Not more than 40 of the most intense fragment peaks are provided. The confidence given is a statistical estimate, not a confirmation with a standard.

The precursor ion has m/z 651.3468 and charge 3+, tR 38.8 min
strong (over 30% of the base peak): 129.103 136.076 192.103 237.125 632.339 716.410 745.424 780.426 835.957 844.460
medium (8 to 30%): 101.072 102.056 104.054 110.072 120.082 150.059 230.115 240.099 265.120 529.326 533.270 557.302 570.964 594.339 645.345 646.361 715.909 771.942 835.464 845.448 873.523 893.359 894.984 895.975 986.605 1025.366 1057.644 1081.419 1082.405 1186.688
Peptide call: YTQEMLEAIKLVEQTR - confident, 99%
Molecular formula: C85H142N22O28S
Calculated mass: 1951.0085 Da
Intensity explained: 65%
Bond coverage: 11 of 15
Peak annotations:
m/z 136.076: imm(Y)
m/z 780.426: y13++
m/z 237.125: a2
m/z 844.460: y14++
m/z 745.424: y6
m/z 632.339: y5
m/z 716.410: y12++ isotope
m/z 873.523: y7
m/z 894.984: y15++
m/z 715.909: y12++
m/z 265.120: b2
m/z 533.270: y4
m/z 104.054: imm(M)
m/z 230.115: int TQ
m/z 1057.644: y9
m/z 986.605: y8
m/z 645.345: precursor-H2O+++
m/z 101.072: imm(Q)
m/z 1186.688: y10
m/z 529.326: y9++
m/z 102.056: imm(E)

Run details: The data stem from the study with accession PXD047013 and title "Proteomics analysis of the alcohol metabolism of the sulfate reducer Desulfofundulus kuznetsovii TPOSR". The sample derives from Desulfofundulus sp. TPOSR. The sample: strain: TPOSR (DSM 110707); genome: GCF_011393055.1; material: cells; treatment: methanol (20 mM) as electron donor; time: mid-exponential phase. Digestion: trypsin. Spectra from Orbitrap Exploris 480, fragmentation method HCD.